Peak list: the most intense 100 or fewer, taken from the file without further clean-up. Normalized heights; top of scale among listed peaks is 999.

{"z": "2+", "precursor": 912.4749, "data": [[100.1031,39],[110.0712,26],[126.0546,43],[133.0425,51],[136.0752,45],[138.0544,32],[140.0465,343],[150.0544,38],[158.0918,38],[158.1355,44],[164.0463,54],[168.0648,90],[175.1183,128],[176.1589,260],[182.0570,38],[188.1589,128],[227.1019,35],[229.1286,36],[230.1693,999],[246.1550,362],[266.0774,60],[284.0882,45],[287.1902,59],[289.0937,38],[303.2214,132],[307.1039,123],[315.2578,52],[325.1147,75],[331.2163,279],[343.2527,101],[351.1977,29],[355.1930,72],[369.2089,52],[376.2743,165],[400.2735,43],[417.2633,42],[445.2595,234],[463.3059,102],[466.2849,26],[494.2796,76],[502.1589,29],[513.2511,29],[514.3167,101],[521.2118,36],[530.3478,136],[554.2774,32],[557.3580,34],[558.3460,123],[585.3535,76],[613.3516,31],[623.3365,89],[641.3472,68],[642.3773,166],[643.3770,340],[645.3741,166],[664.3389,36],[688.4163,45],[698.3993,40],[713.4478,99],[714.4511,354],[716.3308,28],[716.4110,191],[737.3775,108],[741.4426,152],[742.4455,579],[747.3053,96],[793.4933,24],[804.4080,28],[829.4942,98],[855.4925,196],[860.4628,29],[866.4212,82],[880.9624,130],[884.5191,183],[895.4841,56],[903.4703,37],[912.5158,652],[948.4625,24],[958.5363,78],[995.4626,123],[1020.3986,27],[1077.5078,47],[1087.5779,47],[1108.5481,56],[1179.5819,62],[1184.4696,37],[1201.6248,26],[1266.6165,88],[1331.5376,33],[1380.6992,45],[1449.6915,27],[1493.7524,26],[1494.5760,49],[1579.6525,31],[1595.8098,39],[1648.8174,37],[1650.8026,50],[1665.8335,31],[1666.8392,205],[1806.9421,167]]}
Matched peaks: y1 = 376.2743; y2 = 463.3059; y3 = 623.3365; y4 = 737.3775; y5 = 866.4212; y6 = 995.4626; y7 = 1108.5481; y8 = 1179.5819; y9 = 1266.6165; y11 = 1493.7524; b1 = 331.2163; b2 = 445.2595; b3 = 558.3460; b4 = 645.3741; b5 = 716.4110; b6 = 829.4942; b7 = 958.5363; b8 = 1087.5779; b9 = 1201.6248; b5-H2O = 698.3993; a1 = 303.2214; a2 = 417.2633; a3 = 530.3478; a5 = 688.4163; prec-H2O(2+) = 903.4703; C(cam) immonium = 133.0425; cleaved tag = 230.1693
ID: (+229.16)-TNLSAIEENC(+57.02)SK(+229.16)
Match probability: 90%
Chemical formula: C70[13C]8H132N18[15N]2O27S
Theoretical neutral mass: 1822.9501 Da
Precursor mass error: -8.1 ppm
Backbone bonds with an ion: 11 of 11
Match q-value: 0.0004
Protein: Dynactin subunit 2 (NEMVEDRAFT_v1g242304, A7S251)
Position in protein: 377-388
Stretches of unproven order: none

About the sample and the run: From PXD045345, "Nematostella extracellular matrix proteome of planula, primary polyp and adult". The sample material stems from Nematostella vectensis. Recorded for this sample: material: decellularized mesoglea (extracellular matrix). Proteolysis was carried out with trypsin. Mass spectrometer used: Q Exactive.